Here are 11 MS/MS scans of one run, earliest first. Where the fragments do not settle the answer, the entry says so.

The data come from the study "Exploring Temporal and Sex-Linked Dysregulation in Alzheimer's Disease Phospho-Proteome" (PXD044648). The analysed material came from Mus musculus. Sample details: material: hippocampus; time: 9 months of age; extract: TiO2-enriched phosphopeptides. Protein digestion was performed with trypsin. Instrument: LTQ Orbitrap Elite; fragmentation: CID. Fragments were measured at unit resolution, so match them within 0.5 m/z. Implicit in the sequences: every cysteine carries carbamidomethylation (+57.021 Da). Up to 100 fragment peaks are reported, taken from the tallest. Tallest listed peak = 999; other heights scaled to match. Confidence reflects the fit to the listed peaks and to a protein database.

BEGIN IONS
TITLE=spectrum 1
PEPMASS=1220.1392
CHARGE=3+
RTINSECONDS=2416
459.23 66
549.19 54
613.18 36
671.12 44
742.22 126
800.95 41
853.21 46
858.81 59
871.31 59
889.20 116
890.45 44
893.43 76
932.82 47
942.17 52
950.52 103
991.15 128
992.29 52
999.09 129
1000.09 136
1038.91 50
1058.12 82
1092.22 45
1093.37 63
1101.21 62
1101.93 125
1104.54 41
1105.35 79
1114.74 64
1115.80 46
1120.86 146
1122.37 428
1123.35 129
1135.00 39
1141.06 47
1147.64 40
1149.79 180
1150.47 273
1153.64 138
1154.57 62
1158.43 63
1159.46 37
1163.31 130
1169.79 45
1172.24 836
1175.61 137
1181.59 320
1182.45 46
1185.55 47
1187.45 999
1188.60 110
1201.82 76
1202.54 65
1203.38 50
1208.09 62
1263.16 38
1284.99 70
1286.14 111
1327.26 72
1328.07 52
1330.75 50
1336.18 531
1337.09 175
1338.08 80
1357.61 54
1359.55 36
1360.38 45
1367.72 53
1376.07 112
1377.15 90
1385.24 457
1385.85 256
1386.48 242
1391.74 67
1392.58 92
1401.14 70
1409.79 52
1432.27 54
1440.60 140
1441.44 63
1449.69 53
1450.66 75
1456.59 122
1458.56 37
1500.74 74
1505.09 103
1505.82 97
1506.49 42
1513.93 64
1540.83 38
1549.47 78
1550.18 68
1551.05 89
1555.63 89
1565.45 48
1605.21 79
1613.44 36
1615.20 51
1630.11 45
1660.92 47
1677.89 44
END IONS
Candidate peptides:
1) AETEEAEEPEEDGEDNASGSASKHS[Phospho]PTEDDESAK isolated at M+1 - 55%
2) AETEEAEEPEEDGEDNASGSAS[Phospho]KHSPTEDDESAK isolated at M+1 - 15%
3) AETEEAEEPEEDGEDNASGS[Phospho]ASKHSPTEDDESAK isolated at M+1 - 5%
4) AETEEAEEPEEDGEDNAS[Phospho]GSASKHSPTEDDESAK isolated at M+1 - 5%
5) something unlisted - 20%
Assigned peaks (first sequence): {"549.19": "y5", "1149.79": "y22(2+)", "1385.24": "y26(2+)", "1449.69": "y27(2+)", "889.20": "b8", "1359.55": "b12", "1038.91": "b20(2+)", "1181.59": "b23(2+)", "893.43": "y18-H3PO4(2+)", "950.52": "y19-H3PO4(2+)", "1101.21": "y22-H3PO4(2+)", "1376.07": "y26-H2O(2+)", "1440.60": "y27-H2O(2+)", "1505.09": "y28-H2O(2+)", "1500.74": "y29-H3PO4(2+)", "871.31": "b8-H2O", "1284.99": "b25-H3PO4(2+)", "999.09": "b28(3+) or y19(2+)", "1336.18": "y26-H3PO4(2+) or y25(2+)", "1187.45": "precursor-H3PO4(3+)"}

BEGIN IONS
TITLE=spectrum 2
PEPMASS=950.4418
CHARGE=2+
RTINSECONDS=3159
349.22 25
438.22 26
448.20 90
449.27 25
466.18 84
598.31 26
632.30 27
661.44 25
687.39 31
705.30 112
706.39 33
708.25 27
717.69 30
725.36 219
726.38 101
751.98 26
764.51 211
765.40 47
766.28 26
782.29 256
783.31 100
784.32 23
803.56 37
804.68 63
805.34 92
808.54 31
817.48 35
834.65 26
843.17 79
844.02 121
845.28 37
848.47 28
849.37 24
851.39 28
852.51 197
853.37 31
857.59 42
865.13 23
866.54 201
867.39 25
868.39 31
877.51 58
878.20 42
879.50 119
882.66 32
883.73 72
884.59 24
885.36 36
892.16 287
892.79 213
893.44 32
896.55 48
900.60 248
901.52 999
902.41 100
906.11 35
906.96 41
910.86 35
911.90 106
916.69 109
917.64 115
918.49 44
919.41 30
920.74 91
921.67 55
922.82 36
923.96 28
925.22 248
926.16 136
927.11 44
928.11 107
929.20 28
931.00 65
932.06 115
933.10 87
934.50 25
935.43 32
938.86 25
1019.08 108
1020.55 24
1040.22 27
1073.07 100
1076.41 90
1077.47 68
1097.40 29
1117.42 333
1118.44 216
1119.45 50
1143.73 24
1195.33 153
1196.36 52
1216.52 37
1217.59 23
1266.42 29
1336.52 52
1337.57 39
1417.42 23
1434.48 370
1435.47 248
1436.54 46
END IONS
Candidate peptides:
1) PAPTVPAAPS[Phospho]SPDATSEPK - 90%
Assigned peaks: {"632.30": "y6", "1195.33": "y11", "1266.42": "y12", "1434.48": "y14", "866.54": "y17(2+)", "466.18": "b5", "705.30": "b8", "1097.40": "y11-H3PO4", "1336.52": "y14-H3PO4", "448.20": "b5-H2O", "687.39": "b8-H2O", "438.22": "a5", "901.52": "precursor-H3PO4(2+)", "449.27": "b5-H2O isotope", "706.39": "b8 isotope", "1196.36": "y11 isotope"}

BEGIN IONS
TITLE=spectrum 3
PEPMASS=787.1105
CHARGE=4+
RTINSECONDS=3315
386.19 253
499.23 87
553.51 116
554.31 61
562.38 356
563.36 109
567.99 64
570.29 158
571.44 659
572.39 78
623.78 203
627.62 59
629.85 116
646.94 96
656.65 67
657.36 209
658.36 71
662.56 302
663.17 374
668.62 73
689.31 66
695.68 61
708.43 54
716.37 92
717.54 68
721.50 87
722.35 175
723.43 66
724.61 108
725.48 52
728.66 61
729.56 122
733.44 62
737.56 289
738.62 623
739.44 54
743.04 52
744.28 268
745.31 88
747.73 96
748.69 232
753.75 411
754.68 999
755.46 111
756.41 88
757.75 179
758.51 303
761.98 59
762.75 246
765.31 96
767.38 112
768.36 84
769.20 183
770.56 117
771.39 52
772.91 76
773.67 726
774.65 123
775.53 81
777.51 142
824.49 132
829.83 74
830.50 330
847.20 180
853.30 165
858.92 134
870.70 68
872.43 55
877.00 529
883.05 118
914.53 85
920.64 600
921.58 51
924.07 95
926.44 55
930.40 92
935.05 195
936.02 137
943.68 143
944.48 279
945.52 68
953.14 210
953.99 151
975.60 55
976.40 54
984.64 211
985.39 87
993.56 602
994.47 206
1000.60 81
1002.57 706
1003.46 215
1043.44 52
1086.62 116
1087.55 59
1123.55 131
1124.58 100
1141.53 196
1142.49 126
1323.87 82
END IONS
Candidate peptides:
1) S[Phospho]AT[Phospho]PATDGRATPATEESTVPATQSSALPAAK isolated at M+1 - 25%
2) SAT[Phospho]PATDGRAT[Phospho]PATEESTVPATQSSALPAAK isolated at M+1 - 25%
3) S[Phospho]ATPATDGRAT[Phospho]PATEESTVPATQSSALPAAK isolated at M+1 - 15%
4) SAT[Phospho]PAT[Phospho]DGRATPATEESTVPATQSSALPAAK isolated at M+1 - 5%
5) something unlisted - 30%
Assigned peaks (first sequence): {"386.19": "y4", "499.23": "y5", "570.29": "y6", "657.36": "y7", "744.28": "y8", "872.43": "y9", "1141.53": "y12", "571.44": "y12(2+)", "930.40": "y19(2+)", "877.00": "y27(3+)", "689.31": "b6", "858.92": "b16(2+)", "1002.57": "b19(2+)", "1086.62": "b21(2+)", "1123.55": "y12-H2O", "853.30": "b17-H3PO4(2+) or y26(3+)", "993.56": "b19-H2O(2+) or y30(3+)", "658.36": "y7 isotope", "1124.58": "y12-H2O isotope"}

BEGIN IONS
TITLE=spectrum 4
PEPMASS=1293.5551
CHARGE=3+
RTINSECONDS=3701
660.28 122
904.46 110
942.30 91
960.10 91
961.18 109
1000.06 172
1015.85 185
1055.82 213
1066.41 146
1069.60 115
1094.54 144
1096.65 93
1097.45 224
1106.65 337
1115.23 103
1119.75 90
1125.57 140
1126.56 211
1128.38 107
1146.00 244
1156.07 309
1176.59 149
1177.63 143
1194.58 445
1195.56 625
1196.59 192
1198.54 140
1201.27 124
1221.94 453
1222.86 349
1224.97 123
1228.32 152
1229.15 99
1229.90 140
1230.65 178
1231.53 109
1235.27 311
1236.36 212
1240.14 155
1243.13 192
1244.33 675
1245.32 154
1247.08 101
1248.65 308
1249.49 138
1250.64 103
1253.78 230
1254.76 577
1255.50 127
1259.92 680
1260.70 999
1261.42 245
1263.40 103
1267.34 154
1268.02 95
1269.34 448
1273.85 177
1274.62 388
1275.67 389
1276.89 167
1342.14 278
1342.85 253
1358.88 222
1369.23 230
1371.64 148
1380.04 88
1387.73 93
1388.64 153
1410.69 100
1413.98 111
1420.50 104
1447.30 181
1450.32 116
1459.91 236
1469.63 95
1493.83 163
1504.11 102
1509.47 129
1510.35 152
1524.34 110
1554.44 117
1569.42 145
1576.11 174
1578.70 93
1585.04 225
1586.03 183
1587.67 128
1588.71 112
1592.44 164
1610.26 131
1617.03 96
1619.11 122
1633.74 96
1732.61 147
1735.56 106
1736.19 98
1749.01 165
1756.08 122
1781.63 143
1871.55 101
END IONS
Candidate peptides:
1) SATPATDGSATPATDGSVT[Phospho]PAT[Phospho]DGSITPATDGSVTPATDR isolated at M+1 - 45%
2) SATPATDGSATPATDGSVT[Phospho]PATDGS[Phospho]ITPATDGSVTPATDR isolated at M+1 - 15%
3) something unlisted - 40%
Assigned peaks (first sequence): {"660.28": "y6", "1388.64": "y14", "1055.82": "y21(2+)", "1195.56": "y23(2+)", "1459.91": "y29(2+)", "1510.35": "y30(2+)", "1128.38": "b13", "1587.67": "b18", "1380.04": "b29(2+)", "1096.65": "b24-H3PO4(2+)", "1247.08": "b27-H3PO4(2+)", "1260.70": "precursor-H3PO4(3+)"}

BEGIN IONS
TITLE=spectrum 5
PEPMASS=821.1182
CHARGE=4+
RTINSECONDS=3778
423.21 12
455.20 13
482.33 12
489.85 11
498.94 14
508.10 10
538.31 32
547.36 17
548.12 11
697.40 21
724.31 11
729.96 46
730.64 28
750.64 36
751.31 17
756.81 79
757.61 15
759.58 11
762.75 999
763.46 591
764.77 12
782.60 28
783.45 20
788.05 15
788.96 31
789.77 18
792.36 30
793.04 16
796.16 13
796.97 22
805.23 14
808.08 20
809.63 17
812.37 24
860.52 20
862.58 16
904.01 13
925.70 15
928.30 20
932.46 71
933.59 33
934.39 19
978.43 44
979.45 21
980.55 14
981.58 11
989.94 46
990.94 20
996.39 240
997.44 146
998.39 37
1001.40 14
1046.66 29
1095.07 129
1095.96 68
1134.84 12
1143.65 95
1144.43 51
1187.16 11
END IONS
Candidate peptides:
1) APISLSQDPSPPLN[Deamidated]GSTT[Phospho]S[Phospho]CGPDRRTPSPK - 90%
Assigned peaks: {"860.52": "y14(2+)", "932.46": "y16(2+)", "989.94": "y17(2+)", "1095.07": "y19(2+)", "1143.65": "y20(2+)", "762.75": "y20(3+)", "697.40": "b7", "812.37": "b8", "996.39": "b10", "997.44": "b10 isotope"}

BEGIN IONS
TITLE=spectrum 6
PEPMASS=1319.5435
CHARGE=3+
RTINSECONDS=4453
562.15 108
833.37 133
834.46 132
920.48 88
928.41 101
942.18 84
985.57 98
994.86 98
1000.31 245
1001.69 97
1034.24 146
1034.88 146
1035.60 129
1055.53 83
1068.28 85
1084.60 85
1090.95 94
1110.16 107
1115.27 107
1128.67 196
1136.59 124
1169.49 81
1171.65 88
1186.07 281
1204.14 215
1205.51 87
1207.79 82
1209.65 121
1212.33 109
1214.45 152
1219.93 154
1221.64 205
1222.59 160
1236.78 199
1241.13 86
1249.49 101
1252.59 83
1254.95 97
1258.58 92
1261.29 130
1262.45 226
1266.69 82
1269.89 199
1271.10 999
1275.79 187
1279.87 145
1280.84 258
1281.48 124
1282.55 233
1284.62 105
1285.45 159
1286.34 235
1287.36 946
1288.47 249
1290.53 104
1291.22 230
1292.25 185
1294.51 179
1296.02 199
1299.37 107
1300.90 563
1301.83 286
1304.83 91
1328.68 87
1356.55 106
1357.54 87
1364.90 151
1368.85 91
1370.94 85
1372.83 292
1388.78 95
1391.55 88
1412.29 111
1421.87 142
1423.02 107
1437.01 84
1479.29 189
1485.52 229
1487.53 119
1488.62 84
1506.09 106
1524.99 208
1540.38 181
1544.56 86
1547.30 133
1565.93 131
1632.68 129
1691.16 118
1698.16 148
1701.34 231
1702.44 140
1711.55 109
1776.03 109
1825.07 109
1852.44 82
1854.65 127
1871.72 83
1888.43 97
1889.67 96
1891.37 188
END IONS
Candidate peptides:
1) APS[Phospho]PEPPTEEVAAETN[Deamidated]ST[Phospho]PDDLEAQDALSPETTEEK - 45%
2) APS[Phospho]PEPPTEEVAAETNSTPDDLEAQDALS[Phospho]PETTEEK isolated at M+1 - 40%
3) something unlisted - 15%
Assigned peaks (first sequence): {"833.37": "y7", "920.48": "y8", "1128.67": "y20(2+)", "1186.07": "y21(2+)", "1236.78": "y22(2+)", "1300.90": "y23(2+)", "1421.87": "y26(2+)", "1698.16": "y31(2+)", "562.15": "b5", "1214.45": "b11", "1285.45": "b12", "1356.55": "b13", "1485.52": "b14", "1034.24": "b19(2+)", "1205.51": "b22(2+)", "1271.10": "b35(3+)", "1258.58": "b13-H3PO4", "1871.72": "b18-H3PO4", "1287.36": "precursor-H3PO4(3+)", "1357.54": "b13 isotope"}

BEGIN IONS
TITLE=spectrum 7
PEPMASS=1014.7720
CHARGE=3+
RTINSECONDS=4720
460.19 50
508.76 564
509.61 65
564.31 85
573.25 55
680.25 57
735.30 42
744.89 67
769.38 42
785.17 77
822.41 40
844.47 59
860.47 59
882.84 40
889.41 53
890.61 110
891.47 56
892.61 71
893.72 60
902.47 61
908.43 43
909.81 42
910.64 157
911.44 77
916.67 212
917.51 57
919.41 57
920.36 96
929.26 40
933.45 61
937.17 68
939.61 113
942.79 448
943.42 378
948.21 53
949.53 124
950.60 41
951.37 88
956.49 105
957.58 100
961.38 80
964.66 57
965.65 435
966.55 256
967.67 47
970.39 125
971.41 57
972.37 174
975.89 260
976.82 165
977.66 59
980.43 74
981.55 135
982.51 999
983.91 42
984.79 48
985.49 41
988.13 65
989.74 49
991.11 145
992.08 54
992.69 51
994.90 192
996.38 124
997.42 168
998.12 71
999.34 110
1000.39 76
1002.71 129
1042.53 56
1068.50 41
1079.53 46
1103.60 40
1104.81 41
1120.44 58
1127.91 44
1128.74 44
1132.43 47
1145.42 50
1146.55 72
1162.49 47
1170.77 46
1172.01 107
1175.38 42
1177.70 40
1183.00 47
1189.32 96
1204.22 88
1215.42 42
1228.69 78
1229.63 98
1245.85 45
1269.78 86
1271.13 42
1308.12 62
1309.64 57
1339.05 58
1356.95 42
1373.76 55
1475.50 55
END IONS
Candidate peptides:
1) AGS[Phospho]PLCNSNLQDSEEDVEPPSYHLFR isolated at M+1 - 55%
2) AGSPLCNSNLQDS[Phospho]EEDVEPPSYHLFR isolated at M+1 - 25%
3) AGSPLCNS[Phospho]NLQDSEEDVEPPSYHLFR isolated at M+1 - 10%
4) something unlisted - 10%
Assigned peaks (first sequence): {"735.30": "y5", "822.41": "y6", "919.41": "y7", "508.76": "y8(2+)", "910.64": "y15(2+)", "1373.76": "y23(2+)", "991.11": "y25(3+)", "981.55": "b9", "965.65": "y16-H2O(2+)", "769.38": "b8-H3PO4", "996.38": "b10-H3PO4", "890.61": "b16-H2O(2+)"}

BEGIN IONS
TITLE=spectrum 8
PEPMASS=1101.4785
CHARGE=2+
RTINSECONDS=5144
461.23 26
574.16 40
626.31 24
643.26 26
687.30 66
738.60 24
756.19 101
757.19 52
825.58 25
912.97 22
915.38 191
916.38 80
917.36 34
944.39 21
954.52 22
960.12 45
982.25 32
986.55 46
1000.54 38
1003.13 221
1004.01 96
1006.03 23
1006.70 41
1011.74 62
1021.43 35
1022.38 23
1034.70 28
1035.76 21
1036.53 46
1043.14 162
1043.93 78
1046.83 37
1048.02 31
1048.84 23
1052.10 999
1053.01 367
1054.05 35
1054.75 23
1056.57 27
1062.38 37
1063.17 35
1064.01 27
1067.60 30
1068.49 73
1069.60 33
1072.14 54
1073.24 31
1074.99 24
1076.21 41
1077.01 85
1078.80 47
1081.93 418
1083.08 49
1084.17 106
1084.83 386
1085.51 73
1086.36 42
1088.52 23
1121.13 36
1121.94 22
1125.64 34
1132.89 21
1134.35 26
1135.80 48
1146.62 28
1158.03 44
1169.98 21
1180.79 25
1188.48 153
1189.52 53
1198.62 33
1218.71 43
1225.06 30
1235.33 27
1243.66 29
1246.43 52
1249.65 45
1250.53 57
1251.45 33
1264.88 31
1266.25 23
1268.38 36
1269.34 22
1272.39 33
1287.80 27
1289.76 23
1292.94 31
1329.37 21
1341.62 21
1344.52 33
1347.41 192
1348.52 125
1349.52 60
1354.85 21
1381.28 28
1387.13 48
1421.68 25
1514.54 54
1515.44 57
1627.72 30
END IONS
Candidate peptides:
1) SPFEIIS[Phospho]PPAS[Phospho]PPEMTGQR isolated at M+1 - 75%
2) something unlisted - 25%
Assigned peaks: {"915.38": "y8", "1250.53": "y11", "1347.41": "y12", "1514.54": "y13", "687.30": "b6", "1249.65": "y12-H3PO4", "1021.43": "b10-H3PO4", "1188.48": "b11-H3PO4", "1268.38": "b11-H2O", "1052.10": "precursor-H3PO4(2+)", "916.38": "y8 isotope", "1022.38": "b10-H3PO4 isotope", "1189.52": "b11-H3PO4 isotope", "1251.45": "y11 isotope", "1269.34": "b11-H2O isotope", "1348.52": "y12 isotope", "1515.44": "y13 isotope"}

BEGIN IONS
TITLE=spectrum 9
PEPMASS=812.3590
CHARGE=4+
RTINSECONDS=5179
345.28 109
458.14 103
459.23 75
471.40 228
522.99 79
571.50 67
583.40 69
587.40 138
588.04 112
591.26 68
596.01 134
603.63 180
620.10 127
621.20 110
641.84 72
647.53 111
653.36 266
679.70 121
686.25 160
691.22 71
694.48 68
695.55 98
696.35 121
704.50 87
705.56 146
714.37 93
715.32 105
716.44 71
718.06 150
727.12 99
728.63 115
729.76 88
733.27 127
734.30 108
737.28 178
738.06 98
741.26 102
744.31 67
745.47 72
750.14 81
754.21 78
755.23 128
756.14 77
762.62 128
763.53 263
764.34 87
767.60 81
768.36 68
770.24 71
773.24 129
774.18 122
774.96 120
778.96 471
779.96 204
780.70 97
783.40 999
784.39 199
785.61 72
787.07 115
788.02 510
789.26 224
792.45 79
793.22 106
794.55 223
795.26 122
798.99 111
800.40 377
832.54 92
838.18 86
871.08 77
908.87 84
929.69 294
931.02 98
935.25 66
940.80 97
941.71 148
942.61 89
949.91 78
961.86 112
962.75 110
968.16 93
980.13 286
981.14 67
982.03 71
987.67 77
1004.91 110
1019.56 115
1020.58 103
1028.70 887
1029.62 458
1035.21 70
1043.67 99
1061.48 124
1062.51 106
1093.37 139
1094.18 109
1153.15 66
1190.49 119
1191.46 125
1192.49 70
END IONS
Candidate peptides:
1) DTSSNDIN[Deamidated]GGVEPTPSTVST[Phospho]PS[Phospho]PSADLLGLR isolated at M+1 - 85%
2) something unlisted - 15%
Assigned peaks: {"345.28": "y3", "458.14": "y4", "571.50": "y5", "686.25": "y6", "941.71": "y9", "929.69": "y17(2+)", "980.13": "y18(2+)", "1028.70": "y19(2+)", "620.10": "b6", "733.27": "b7", "1061.48": "b11", "1190.49": "b12", "715.32": "b7-H2O", "787.07": "b16(2+) or y14(2+)", "788.02": "precursor-H3PO4(4+)", "942.61": "y9 isotope", "1062.51": "b11 isotope"}

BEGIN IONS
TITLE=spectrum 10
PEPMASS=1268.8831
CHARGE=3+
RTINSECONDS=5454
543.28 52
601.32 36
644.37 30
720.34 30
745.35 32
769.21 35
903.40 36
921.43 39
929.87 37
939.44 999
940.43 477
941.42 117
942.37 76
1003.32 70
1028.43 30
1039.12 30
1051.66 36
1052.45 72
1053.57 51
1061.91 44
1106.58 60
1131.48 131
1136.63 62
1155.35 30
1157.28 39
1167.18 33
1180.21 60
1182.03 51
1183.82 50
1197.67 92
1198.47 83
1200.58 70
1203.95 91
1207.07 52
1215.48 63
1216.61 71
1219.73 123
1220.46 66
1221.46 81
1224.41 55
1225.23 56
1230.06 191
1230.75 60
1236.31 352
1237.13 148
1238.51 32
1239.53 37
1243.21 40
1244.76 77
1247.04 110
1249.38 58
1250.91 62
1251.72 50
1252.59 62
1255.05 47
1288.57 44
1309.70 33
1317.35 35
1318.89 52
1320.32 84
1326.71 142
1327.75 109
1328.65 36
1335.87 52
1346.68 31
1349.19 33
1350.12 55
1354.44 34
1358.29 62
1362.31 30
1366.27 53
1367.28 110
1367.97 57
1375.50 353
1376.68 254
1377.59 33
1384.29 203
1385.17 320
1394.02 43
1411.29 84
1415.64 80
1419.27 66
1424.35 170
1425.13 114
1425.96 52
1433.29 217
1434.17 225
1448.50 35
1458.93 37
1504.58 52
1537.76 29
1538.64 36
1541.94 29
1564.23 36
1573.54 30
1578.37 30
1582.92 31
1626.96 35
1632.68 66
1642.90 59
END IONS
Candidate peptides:
1) GHDLSPLASDILTNTS[Phospho]GS[Phospho]MDEGDDYLPPTTPAVEK isolated at M+1 - 15%
2) GHDLSPLASDILTNT[Phospho]SGS[Phospho]MDEGDDYLPPTTPAVEK isolated at M+1 - 10%
3) GHDLS[Phospho]PLASDILTNTSGS[Phospho]MDEGDDYLPPTTPAVEK isolated at M+1 - 10%
4) GHDLSPLASDILTNT[Phospho]S[Phospho]GSMDEGDDYLPPTTPAVEK isolated at M+1 - 5%
5) something unlisted - 60%
Assigned peaks (first sequence): {"543.28": "y5", "644.37": "y6", "745.35": "y7", "939.44": "y9", "1052.45": "y10", "1215.48": "y11", "720.34": "b7", "1106.58": "b11", "1219.73": "b12", "1433.29": "b26(2+)", "921.43": "y9-H2O", "1197.67": "y11-H2O", "1384.29": "b26-H3PO4(2+)", "1424.35": "b26-H2O(2+) or b26-NH3(2+)", "1236.31": "precursor-H3PO4(3+)", "940.43": "y9 isotope", "1053.57": "y10 isotope", "1198.47": "y11-H2O isotope"}

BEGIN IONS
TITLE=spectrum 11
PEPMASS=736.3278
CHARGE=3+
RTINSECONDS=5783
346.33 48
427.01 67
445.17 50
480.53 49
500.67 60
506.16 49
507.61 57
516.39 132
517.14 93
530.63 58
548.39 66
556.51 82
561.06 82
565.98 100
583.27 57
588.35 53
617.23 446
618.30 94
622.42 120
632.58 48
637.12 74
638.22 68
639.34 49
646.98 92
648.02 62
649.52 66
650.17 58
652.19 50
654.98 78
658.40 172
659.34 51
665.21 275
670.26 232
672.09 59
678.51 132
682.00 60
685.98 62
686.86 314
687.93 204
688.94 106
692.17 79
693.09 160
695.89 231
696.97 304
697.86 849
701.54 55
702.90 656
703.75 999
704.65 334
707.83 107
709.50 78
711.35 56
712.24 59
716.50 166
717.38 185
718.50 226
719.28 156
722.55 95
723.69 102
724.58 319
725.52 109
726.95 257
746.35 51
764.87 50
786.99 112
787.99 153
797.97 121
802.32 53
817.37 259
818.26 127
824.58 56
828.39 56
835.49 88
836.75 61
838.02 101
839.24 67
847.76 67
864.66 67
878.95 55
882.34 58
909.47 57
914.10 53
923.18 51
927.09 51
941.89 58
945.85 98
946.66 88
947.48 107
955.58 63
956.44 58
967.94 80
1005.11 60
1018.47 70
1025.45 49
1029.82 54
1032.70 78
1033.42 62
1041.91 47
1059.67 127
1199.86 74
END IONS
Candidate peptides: no confident match